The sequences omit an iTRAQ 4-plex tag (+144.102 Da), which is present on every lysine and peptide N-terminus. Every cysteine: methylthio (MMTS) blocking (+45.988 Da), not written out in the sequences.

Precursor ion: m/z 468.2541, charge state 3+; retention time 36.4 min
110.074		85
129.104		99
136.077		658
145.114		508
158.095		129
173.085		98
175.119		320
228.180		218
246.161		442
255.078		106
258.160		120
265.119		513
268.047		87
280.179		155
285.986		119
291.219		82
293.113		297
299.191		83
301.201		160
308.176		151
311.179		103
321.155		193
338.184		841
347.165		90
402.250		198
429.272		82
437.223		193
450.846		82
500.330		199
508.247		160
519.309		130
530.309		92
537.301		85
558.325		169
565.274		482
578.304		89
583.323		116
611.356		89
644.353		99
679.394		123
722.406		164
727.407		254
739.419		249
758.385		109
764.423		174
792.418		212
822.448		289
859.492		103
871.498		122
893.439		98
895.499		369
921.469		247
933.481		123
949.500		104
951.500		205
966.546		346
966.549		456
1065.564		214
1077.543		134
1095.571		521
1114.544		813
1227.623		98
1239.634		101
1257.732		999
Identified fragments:
175.119: y1 +R
338.184: y2 +Y
739.419: y4 +KE
895.499: y6 +GV
966.549: y7 +A
1095.571: y8 +E
308.176: b1 +Y
437.223: b2 +E
508.247: b3 +A
565.274: b4 +G
1065.564: b7 +VKE
158.095: y1-NH3
321.155: y2-NH3
722.406: y4-NH3
280.179: a1
500.330: int(AGVK)
136.077: Y immonium
Likeliest peptide: YEAGVKEYR
Chance of being right: 0.99
PTMs: only the fixed ones | Theoretical neutral mass: 1401.7496 Da | Precursor mass error: -6.5 ppm | Intensity explained: 37% | Cleavages seen: 7 of 8 | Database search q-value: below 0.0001 | Protein: Ribulose bisphosphate carboxylase large chain 1 (cbbL1, B7JB30) | Position in protein: 6-14 | Organism: Acidithiobacillus ferrooxidans | Residues whose order the peaks leave open: K6-E7

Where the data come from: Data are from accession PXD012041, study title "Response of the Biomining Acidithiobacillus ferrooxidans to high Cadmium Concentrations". Organism: Acidithiobacillus ferrooxidans ATCC 53993. The digesting enzyme was trypsin. Source instrument: TripleTOF 5600.